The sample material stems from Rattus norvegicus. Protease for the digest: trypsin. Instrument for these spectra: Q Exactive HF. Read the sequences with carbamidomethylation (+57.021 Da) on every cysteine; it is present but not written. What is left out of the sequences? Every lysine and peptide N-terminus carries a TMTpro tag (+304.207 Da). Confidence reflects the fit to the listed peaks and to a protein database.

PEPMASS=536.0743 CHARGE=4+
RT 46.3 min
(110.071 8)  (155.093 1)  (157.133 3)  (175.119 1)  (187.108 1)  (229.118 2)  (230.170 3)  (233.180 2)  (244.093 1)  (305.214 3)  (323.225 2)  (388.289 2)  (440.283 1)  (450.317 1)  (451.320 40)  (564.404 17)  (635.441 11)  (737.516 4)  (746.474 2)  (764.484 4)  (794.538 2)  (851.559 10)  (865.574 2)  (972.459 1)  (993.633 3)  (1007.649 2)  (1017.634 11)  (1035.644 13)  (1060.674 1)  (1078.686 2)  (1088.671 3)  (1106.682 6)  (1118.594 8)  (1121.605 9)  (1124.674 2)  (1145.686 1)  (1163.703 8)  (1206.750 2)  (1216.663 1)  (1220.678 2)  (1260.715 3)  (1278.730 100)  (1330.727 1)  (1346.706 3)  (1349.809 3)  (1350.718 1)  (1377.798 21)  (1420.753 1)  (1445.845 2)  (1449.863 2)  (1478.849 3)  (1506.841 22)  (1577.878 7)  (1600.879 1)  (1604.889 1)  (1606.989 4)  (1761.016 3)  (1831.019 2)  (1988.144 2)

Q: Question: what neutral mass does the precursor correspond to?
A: It comes to 2140.268 Da, via (m/z − 1.00728) × 4.

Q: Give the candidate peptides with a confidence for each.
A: KGGPSAGDVEAIK, high

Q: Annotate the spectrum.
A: 451.32 = y1 +K, 564.40 = y2 +I, 635.44 = y3 +A, 764.48 = y4 +E, 737.52 = b1 +K, 794.54 = b2 +G, 851.56 = b3 +G, 1035.64 = b5 +PS, 1106.68 = b6 +A, 1163.70 = b7 +G, 1278.73 = b8 +D, 1377.80 = b9 +V, 1506.84 = b10 +E, 1577.88 = b11 +A, 746.47 = y4-H2O, 1330.73 = y11-NH3, 1017.63 = b5-H2O, 1088.67 = b6-H2O, 1145.69 = b7-H2O, 1260.72 = b8-H2O, 1007.65 = a5, 1078.69 = a6, 1349.81 = a9, 1478.85 = a10, 229.12 = internal VE, 244.09 = internal AGD, 305.21 = intact tag